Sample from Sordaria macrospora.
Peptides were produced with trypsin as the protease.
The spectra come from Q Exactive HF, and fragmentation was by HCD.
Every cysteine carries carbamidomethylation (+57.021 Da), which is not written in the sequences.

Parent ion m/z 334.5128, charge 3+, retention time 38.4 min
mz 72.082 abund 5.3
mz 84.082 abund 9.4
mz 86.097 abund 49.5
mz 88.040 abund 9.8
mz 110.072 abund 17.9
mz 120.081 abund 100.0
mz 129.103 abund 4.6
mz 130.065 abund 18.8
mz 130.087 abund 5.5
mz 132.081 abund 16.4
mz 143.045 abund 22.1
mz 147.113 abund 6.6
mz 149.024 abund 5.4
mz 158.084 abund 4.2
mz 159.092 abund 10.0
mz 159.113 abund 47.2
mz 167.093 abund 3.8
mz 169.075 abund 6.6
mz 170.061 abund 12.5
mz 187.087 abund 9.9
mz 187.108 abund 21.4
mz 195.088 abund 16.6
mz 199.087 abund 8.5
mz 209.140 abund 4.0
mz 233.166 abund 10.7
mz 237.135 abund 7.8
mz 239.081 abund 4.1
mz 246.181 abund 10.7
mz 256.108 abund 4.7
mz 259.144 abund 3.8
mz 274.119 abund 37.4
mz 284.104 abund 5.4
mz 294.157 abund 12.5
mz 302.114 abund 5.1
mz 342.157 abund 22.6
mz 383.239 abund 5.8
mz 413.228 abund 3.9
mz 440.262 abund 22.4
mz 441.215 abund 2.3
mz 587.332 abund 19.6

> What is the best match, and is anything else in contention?
DWLFGHVK
Certainty: 0.98
Could also be: nothing close

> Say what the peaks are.
72.082 -> immonium V, 84.082 -> immonium K-NH3, 86.097 -> immonium L/I, 88.040 -> a1, 110.072 -> immonium H, 120.081 -> immonium F, 129.103 -> y1-H2O, 130.087 -> y1-NH3, 147.113 -> y1, 159.092 -> immonium W, 167.093 -> GH-CO internal, 195.088 -> GH internal, 209.140 -> HV-CO internal, 237.135 -> HV internal, 246.181 -> y2, 274.119 -> a2, 284.104 -> b2-H2O, 294.157 -> GHV internal, 302.114 -> b2, 342.157 -> FGH internal, 383.239 -> y3, 440.262 -> y4, 587.332 -> y5

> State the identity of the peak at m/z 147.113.
The ion observed at m/z 147.113 is y1. It represents the last residue (K), charge 1+.